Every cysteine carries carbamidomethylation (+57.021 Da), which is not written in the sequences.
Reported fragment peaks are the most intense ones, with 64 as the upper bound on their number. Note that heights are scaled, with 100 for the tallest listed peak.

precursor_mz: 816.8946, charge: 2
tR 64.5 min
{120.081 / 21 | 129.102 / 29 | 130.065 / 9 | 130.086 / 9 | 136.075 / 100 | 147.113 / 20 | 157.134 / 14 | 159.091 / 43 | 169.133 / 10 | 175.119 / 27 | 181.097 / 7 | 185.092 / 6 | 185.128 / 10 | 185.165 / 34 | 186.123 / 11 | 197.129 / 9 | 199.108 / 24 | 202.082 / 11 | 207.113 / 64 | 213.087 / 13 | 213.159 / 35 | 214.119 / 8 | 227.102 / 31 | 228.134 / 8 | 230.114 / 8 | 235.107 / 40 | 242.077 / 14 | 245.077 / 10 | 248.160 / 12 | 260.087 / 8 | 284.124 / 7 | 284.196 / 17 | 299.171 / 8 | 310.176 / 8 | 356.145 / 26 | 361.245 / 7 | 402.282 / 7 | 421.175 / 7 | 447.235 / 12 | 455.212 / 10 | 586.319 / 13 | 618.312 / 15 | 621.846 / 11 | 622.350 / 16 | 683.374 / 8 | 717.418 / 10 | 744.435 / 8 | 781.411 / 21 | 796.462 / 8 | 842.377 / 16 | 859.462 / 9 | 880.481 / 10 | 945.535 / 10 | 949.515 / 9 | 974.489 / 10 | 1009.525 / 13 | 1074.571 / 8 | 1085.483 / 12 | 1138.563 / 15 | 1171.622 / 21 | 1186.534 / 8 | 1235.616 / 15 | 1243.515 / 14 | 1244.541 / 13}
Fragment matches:
120.081: Imm-F
129.102: y1-18
130.086: y1-17
136.075: Imm-Y
147.113: y1
207.113: a2
235.107: b2
248.160: y2
356.145: int PEE
361.245: y3
421.175: int VSSM(+15.99)
455.212: int PEEV
618.312: y11^2
717.418: y7-64
781.411: y7
880.481: y8
1009.525: y9
1074.571: y10-64
1138.563: y10
1171.622: y11-64
1235.616: y11
Proposed peptides:
1. SFYPEEVSSM(+15.99)VLTK, 0.99
Modified residues: oxidation on M10
Molecular formula: C73H113N15O25S
Calculated monoisotopic mass: 1631.7753 Da
Matched intensity: 45%
Bonds covered: 9 of 13
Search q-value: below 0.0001
Taxon: Homo sapiens
Residues whose order the peaks leave open: S1-F2, S8-V11

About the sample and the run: Sample organism: Homo sapiens. Experimental condition: strain: UM-UC-3; material: cultured cells; genotype: HDAC5 overexpression (lentiviral); health: urothelial carcinoma; medium: DMEM GlutaMAX with 10% fetal calf serum. The proteins underwent trypsin digestion. Spectra were acquired by HCD fragmentation; the instrument was Q Exactive.